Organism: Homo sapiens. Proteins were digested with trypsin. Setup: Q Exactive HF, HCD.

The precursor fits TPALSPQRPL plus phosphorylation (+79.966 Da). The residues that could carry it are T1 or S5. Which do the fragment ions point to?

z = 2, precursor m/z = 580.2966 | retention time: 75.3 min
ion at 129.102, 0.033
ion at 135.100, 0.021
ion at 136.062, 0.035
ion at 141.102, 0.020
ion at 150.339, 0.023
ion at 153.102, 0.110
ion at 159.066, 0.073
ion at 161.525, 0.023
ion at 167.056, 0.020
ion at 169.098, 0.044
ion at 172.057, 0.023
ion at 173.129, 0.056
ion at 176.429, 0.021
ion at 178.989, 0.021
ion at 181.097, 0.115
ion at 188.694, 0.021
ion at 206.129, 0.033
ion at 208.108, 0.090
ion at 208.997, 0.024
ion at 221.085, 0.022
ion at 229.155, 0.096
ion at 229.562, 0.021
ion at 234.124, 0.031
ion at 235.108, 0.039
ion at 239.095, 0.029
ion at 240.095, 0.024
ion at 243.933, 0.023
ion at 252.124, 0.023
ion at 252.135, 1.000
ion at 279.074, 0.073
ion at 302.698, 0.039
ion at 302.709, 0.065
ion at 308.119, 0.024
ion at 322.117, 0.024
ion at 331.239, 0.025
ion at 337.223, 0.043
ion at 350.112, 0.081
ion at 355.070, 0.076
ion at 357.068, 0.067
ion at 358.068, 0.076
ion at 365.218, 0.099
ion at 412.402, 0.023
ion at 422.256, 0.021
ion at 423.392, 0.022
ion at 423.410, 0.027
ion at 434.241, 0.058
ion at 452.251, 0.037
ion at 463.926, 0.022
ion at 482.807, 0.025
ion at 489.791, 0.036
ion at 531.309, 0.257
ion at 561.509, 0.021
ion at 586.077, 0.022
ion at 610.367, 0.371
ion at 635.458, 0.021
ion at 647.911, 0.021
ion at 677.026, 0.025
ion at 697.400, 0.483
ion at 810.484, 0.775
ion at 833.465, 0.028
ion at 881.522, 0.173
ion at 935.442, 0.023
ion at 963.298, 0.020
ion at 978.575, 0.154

y6 at 697.400, y7 at 810.484 and y8 at 881.522 will fit T1 but will not fit S5. The modification is on T1: T[Phospho]PALSPQRPL.

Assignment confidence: firm
What each peak is: 252.135 [b3-H3PO4], 810.484 [y7], 697.400 [y6], 610.367 [y5], 531.309 [precursor-H3PO4++], 881.522 [y8], 978.575 [y9], 181.097 [b2-H3PO4], 365.218 [b4-H3PO4], 229.155 [y2], 350.112 [b3], 279.074 [b2], 169.098 [internal PA], 452.251 [b5-H3PO4], 489.791 [y9++], 833.465 [b8-H3PO4], 322.117 [a3], 141.102 [internal PA-CO]